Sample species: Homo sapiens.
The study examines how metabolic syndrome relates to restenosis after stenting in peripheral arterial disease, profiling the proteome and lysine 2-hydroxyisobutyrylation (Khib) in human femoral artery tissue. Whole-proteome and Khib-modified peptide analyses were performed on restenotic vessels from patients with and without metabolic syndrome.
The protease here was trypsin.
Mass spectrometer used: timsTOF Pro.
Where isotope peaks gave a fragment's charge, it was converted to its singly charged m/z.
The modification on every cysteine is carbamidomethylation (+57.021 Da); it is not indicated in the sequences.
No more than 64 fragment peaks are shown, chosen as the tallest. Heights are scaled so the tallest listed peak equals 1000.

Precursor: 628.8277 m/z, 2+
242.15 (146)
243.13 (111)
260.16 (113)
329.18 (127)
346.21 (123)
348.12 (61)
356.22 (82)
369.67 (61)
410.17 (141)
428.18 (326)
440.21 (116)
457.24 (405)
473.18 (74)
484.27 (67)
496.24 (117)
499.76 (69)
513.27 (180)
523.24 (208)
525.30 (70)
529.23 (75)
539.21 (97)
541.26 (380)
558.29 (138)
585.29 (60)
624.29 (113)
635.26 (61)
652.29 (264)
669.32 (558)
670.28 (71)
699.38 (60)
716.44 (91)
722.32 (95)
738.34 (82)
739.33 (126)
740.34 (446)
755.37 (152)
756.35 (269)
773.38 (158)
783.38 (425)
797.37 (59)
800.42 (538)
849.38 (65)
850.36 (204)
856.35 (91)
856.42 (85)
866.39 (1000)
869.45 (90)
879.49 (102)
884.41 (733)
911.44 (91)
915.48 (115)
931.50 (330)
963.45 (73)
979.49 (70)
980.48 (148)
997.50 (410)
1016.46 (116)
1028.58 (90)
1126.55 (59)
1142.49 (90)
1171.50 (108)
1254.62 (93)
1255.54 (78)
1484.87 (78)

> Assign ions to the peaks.
260.16 = y(2); 800.42 = y(7); 329.18 = b(3); 457.24 = b(4); 669.32 = b(6); 756.35 = b(7); 884.41 = b(8); 997.50 = b(9); 243.13 = y(2)-NH3; 356.22 = y(3)-NH3; 484.27 = y(4)-NH3; 911.44 = y(8)-NH3; 440.21 = b(4)-NH3; 652.29 = b(6)-NH3; 738.34 = b(7)-H2O; 739.33 = b(7)-NH3; 866.39 = b(8)-H2O; 979.49 = b(9)-H2O; 856.42 = a(8); 428.18 = internal-QPDS; 541.26 = internal-PDSQL

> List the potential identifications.
TLNQPDSQLQL, 0.99

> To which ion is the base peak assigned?
The signal at m/z 866.39 is annotated b(8)-H2O: the first 8 residues (TLNQPDSQ), charge 1+ after loss of water.

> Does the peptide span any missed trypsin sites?
None were missed.

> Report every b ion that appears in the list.
b3, b4, b6, b7, b8 and b9.